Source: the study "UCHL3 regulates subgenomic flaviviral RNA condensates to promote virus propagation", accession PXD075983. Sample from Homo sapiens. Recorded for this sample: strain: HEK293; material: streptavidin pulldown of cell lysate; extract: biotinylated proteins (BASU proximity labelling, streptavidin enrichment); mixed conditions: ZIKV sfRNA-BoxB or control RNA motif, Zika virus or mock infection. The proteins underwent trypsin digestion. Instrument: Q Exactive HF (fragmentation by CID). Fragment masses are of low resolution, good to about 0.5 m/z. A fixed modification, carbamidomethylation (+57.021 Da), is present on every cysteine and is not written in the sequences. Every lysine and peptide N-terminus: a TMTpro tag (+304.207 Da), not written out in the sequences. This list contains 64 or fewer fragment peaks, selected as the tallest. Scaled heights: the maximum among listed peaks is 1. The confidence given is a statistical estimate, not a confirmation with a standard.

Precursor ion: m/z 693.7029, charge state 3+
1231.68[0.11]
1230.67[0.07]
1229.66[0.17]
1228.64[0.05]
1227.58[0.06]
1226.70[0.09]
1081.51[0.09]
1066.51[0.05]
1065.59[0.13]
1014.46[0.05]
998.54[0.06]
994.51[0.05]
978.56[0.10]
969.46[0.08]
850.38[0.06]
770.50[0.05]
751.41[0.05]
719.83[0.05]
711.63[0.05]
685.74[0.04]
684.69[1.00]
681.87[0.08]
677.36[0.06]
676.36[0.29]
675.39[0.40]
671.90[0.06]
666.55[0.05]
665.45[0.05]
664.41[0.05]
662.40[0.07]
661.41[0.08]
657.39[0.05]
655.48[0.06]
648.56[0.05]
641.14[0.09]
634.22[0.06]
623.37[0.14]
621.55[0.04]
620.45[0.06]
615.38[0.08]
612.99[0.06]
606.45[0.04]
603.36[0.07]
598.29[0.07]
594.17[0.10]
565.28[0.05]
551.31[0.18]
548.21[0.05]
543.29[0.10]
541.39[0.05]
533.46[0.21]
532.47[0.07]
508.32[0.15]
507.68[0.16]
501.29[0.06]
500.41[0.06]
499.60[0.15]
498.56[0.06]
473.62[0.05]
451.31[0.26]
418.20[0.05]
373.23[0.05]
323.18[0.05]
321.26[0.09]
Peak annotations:
- 451.31: y1
- 533.46: b7++
- 551.31: y7++
- 1229.66: y8
- 507.68: y6++
- 508.32: y2
- 623.37: y3
- 1065.59: b7
- 978.56: b6
- 615.38: y8++
- 1230.67: y8 isotope
- 655.48: b9++
- 620.45: b3
- 1066.51: b7 isotope
- 1014.46: y6
- 770.50: y4
- 719.83: b10-H2O++
- 751.41: b4
Peptide matches:
1. MAIMVQSPM[Oxidation]FDGK (99%)
Molecular formula: C79[13C]14H153N17[15N]4O25S3
Calculated mass: 2078.0860 Da
Error: +0.4 ppm
Explained intensity: 31%
Bonds covered: 9 of 12
Protein's organism: Homo sapiens
Residues the ladder does not order: M1-I3, P8-M9